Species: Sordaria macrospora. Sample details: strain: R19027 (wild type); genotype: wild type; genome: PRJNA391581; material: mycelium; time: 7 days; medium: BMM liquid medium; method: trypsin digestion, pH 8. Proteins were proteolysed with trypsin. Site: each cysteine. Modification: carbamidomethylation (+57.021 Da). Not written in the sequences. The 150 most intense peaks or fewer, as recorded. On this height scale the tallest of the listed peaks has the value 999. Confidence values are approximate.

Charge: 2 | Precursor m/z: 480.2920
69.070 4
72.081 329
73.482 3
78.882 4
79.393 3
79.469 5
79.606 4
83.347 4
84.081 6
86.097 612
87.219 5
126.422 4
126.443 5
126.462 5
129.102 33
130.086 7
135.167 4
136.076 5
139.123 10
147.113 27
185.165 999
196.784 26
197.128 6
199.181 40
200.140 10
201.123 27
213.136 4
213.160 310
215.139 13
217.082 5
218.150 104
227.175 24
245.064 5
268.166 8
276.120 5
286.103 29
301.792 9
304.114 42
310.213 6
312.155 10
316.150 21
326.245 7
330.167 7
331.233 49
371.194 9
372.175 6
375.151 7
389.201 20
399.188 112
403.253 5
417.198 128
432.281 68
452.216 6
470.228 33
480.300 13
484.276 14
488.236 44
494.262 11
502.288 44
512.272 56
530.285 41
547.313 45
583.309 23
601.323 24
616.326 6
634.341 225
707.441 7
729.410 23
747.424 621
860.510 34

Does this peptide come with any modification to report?
No, nothing to report.

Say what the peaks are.
185.165 [a2]; 747.424 [y7]; 86.097 [L/I immonium]; 72.081 [V immonium]; 213.160 [b2]; 634.341 [y6]; 417.198 [internal-LSDT]; 218.150 [y2]; 432.281 [y4]; 331.233 [y3]; 547.313 [y5]; 304.114 [internal-SDT]; 530.285 [y5-NH3]; 199.181 [internal-IL-CO]; 860.510 [y8]; 129.102 [y1-H2O]; 286.103 [internal-SDT-H2O]; 147.113 [y1]; 201.123 [y2-NH3]; 227.175 [internal-IL]; 729.410 [y7-H2O]; 316.150 [internal-LSD]; 215.139 [internal-TI]; 200.140 [y2-H2O]; 312.155 [internal-DTI-H2O]; 330.167 [internal-DTI]; 130.086 [y1-NH3]; 326.245 [b3]; 616.326 [y6-H2O]; 197.128 [internal-TI-H2O]; 84.081 [K-NH3 immonium]; 217.082 [internal-DT]

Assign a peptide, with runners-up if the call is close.
VILSDTIAK
Match probability: 99%

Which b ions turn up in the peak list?
b2 and b3.

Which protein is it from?
Methylenetetrahydrofolate dehydrogenase [NAD(+)] (SMACR_00239, A0A8S9A912), residues 56 to 64.

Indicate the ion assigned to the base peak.
m/z 185.165 is assigned as a2, that is, the first 2 residues (VI), charge 1+, minus CO.

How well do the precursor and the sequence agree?
That is an error of -0.5 ppm, since the calculated m/z is 480.2922.